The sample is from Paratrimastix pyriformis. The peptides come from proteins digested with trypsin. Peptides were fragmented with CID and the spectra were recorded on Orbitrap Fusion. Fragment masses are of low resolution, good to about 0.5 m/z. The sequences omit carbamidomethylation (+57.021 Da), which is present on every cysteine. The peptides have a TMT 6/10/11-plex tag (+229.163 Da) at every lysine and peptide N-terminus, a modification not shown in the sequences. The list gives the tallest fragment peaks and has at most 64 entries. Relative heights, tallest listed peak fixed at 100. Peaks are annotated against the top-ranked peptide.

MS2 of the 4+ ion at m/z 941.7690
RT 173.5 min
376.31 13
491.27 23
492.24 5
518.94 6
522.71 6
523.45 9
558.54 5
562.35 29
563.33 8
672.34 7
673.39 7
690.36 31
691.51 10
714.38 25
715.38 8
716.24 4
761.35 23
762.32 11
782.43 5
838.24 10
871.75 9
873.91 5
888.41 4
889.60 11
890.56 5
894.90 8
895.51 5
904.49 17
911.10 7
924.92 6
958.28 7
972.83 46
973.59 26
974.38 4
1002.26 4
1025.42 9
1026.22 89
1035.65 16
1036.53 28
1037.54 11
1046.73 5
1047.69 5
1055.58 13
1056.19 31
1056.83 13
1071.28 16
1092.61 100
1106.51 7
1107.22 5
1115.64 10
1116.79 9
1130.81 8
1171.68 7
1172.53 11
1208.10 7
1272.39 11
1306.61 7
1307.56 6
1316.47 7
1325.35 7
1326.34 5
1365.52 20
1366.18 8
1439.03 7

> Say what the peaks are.
376.31 y1, 491.27 y2, 492.24 y2 iso1, 518.94 y7 2+, 562.35 y3, 563.33 b3, 672.34 y4-H2O, 690.36 y4, 691.51 y4 iso1, 761.35 y5, 762.32 y5 iso1, 889.60 y6, 890.56 y6 iso1, 894.90 b15 2+, 911.10 y15 2+, 972.83 b16 2+, 1035.65 y27 3+, 1036.53 y7, 1037.54 y7 iso1, 1115.64 b9, 1171.68 b20 2+, 1325.35 y22 2+

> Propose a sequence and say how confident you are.
1. AVYPVTLAAPYGELLRPVAMAESVFQAQADK - confident

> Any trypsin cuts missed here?
Count: 0.